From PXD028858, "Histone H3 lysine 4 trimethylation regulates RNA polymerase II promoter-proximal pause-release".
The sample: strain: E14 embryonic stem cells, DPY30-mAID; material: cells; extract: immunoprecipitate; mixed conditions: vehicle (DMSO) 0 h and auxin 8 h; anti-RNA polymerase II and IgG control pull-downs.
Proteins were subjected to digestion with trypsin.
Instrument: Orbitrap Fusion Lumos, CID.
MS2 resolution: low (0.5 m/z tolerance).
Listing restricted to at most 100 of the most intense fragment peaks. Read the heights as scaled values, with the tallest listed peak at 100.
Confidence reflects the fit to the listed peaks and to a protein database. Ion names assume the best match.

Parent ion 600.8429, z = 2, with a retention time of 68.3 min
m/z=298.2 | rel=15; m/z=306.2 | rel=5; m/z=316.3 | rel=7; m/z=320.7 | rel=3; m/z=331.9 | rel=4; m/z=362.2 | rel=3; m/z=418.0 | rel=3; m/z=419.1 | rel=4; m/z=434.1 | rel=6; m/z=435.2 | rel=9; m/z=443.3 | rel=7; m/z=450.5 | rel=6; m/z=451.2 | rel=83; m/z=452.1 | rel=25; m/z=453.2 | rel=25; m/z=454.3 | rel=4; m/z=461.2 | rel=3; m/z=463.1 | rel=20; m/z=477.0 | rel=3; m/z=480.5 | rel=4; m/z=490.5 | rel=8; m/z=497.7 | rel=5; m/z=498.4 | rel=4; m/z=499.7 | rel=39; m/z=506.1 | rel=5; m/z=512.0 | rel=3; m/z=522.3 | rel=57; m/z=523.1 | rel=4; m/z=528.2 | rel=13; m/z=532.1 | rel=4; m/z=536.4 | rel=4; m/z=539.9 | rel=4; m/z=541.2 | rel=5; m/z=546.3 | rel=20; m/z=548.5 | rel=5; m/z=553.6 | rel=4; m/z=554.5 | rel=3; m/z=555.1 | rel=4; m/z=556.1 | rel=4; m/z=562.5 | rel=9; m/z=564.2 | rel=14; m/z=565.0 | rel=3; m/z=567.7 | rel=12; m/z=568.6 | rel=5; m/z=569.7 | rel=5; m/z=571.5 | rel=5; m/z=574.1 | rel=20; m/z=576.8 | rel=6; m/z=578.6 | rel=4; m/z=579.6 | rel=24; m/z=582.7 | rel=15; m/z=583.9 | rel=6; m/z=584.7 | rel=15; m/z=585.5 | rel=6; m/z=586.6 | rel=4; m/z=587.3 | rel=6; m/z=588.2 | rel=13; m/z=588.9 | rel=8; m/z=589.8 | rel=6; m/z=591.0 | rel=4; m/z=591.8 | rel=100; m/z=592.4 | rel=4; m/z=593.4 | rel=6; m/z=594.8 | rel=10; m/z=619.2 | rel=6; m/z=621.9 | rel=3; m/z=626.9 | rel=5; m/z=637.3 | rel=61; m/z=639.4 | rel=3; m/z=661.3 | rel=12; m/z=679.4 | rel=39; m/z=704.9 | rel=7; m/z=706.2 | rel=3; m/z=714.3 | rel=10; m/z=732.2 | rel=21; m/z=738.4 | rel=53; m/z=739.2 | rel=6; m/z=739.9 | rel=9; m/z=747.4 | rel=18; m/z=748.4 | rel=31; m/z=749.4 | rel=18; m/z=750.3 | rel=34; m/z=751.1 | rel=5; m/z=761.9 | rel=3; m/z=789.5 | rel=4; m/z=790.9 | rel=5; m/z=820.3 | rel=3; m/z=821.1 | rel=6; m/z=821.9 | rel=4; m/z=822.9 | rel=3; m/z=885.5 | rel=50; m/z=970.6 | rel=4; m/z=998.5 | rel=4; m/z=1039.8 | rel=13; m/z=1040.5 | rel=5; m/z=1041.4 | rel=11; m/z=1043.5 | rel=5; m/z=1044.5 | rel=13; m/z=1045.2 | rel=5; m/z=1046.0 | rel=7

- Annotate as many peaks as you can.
  y1 451.2
y2 522.3
y3 637.3
y4 738.4
y5 885.5
y6 998.5
y6++ 499.7
b4 463.1
b5 564.2
b6 679.4
b7 750.3
b3-H2O 298.2
b5-H2O 546.3
b6-H2O 661.3
a4 435.2
precursor-H2O++ 591.8
y1 13C 452.1
y2 13C 523.1
b7 13C 751.1

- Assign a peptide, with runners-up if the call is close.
  #1 TTIFTDAK[+304.2071] | confident

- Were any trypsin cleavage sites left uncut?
  None.

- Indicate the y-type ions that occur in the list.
  y1, y2, y3, y4, y5 and y6.